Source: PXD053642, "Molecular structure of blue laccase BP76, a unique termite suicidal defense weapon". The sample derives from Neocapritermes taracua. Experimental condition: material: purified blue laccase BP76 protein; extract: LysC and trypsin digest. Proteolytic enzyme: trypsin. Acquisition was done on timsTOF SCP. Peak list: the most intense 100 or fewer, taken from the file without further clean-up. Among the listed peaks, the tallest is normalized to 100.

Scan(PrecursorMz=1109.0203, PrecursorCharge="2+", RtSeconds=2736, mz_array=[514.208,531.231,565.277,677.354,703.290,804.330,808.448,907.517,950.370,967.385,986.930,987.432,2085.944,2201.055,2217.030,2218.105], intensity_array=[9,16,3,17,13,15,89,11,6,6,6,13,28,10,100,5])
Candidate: STDLNGDTYDLDVPDHTLLI
Certainty: highly likely
Bonds covered: 8 of 19; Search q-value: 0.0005; Source protein: Laccase BP76 (A0A0S3AND7); Position in protein: 204-223; Cleavage: one end was not made by the enzyme; Order taken from the database: S1-N5, G6-D7, D10-D12, P14-L18
Fragment matches: 808.45 -> y7 | 907.52 -> y8 | 531.23 -> b5 | 703.29 -> b7 | 804.33 -> b8 | 967.39 -> b9 | 986.93 -> b18++ | 2085.94 -> b19 | 514.21 -> b5-NH3 | 950.37 -> b9-NH3 | 2217.03 -> parent | 677.35 -> internal PDHTLL | 987.43 -> b18++ isotope